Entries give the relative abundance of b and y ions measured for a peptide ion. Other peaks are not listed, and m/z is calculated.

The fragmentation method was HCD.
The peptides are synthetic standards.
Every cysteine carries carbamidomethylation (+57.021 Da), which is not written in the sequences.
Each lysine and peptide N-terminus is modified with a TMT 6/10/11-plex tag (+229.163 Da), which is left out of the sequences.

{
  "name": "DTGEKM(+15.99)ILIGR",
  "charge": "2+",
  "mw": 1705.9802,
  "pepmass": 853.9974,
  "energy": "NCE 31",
  "MZ": [175.119,232.140,345.197,446.245,458.309,503.266,538.347,571.393,625.347,632.309,681.902,718.428,738.431,766.942,989.567,1075.686,1136.602,1249.686,1261.750,1362.798,1475.854,1532.876],
  "relInt": [213,131,197,98,82,16,82,98,49,164,999,33,131,49,82,49,33,33,33,115,33,82],
  "ann": ["y1","y2","b1","b2","y4","b3","y7++","y5","b7++","b4","y10++","y6","b9++","b10++","b5","y7","b6","b7","y9","y10","b9","b10"]
}

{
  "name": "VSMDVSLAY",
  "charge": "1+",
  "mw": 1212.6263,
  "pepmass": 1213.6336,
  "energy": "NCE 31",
  "MZ": [329.239,416.271,547.311,662.338,761.406,848.439,961.523,1032.560],
  "relInt": [200,120,80,999,330,589,340,350],
  "ann": ["b1","b2","b3","b4","b5","b6","b7","b8"]
}

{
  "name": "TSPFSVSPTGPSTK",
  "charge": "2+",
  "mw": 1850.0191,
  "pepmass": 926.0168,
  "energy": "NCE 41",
  "MZ": [331.218,376.276,418.250,458.769,477.323,515.303,564.355,661.408,662.371,718.430,749.403,819.477,848.472,916.530,935.504,1003.562,1102.631,1133.604,1189.663,1190.625,1336.731,1433.784],
  "relInt": [909,619,999,10,360,40,90,470,380,579,659,170,210,460,190,220,30,20,30,30,10,20],
  "ann": ["b1","y1","b2","y7++","y2","b3","y3","y4","b4","y5","b5","y6","b6","y7","b7","y8","y9","b9","y10","b10","y11","y12"]
}

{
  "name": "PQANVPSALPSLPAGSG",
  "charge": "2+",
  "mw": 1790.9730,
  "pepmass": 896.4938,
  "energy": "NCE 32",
  "MZ": [220.093,291.130,388.183,455.282,501.267,526.319,640.362,685.352,739.430,923.515,994.552,1107.636,1291.721,1404.805],
  "relInt": [20,40,999,40,70,60,120,190,729,40,340,609,60,110],
  "ann": ["y3","y4","y5","b2","y6","b3","b4","y8","b5","b7","b8","b9","b11","b12"]
}

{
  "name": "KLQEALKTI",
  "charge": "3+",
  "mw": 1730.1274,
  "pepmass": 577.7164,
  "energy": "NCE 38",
  "MZ": [132.102,233.150,294.218,350.760,352.249,414.789,479.310,514.829,571.371,587.428,590.407,700.512,703.492,750.000,774.529,828.571,903.571,957.613,1028.651,1031.630,1141.734,1144.714],
  "relInt": [20,90,390,350,10,699,999,849,589,140,490,50,250,30,380,50,210,70,110,110,90,100],
  "ann": ["y1","y2","b1++","b2++","y4++","b3++","b4++","b5++","b6++","b1","y3","b2","y4","b7++","y5","b3","y6","b4","b5","y7","b6","y8"]
}

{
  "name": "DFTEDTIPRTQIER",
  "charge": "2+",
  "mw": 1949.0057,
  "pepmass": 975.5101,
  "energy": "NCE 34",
  "MZ": [175.119,304.162,345.197,492.266,545.304,557.322,593.313,614.836,646.352,679.357,722.356,729.881,767.391,803.415,823.933,837.383,888.454,899.506,938.430,1012.590,1051.515,1113.637,1228.664,1775.901],
  "relInt": [500,40,300,80,20,350,60,70,70,30,150,20,30,999,20,709,300,90,120,30,120,210,30,40],
  "ann": ["y1","y2","b1","b2","y4","y9++","b3","y10++","y5","y11++","b4","y12++","b11++","y13++","b12++","b5","b13++","y7","b6","y8","b7","y9","y10","b13"]
}